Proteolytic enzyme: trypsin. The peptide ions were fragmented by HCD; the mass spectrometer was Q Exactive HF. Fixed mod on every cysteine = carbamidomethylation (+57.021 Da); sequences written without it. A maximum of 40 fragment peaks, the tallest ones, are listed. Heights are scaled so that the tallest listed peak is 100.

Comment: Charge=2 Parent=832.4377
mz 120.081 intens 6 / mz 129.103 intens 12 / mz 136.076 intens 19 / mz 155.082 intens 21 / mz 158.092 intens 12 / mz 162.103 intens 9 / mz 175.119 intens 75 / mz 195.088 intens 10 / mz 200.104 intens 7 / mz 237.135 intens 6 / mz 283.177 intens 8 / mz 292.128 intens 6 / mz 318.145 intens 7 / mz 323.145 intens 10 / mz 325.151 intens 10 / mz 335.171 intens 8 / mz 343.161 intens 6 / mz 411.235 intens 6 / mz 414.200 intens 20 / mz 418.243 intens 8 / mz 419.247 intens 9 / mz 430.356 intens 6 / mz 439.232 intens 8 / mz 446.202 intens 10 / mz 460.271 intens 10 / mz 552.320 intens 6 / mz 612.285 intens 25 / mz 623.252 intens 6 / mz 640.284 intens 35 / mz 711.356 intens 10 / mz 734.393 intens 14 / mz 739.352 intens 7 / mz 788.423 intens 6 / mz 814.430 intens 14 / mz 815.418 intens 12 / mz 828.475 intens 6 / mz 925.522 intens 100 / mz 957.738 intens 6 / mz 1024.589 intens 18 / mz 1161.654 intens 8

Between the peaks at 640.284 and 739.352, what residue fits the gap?
A difference of 99.068 is observed; it matches valine (V), residue mass 99.068.

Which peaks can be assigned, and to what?
175.119 → y1
828.475 → y9
925.522 → y10
1024.589 → y11
1161.654 → y12
155.082 → b2
318.145 → b3
446.202 → b4
640.284 → b6
739.352 → b7
158.092 → y1-NH3
623.252 → b6-NH3
612.285 → a6
711.356 → a7
195.088 → GH internal
200.104 → AQ internal
237.135 → HV internal
292.128 → YQ internal
323.145 → QGH internal
439.232 → PGGVGA internal
136.076 → imm(Y)

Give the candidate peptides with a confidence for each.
{"PGYQGHVPGGVGAIAQR": "99%"}

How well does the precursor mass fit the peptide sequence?
Computed m/z 832.4368, giving +1.1 ppm error.

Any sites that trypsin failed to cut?
No missed cleavages.

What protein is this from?
Uncharacterized protein (CHLRE_11g467561v5, A8JF23), residues 64 to 80.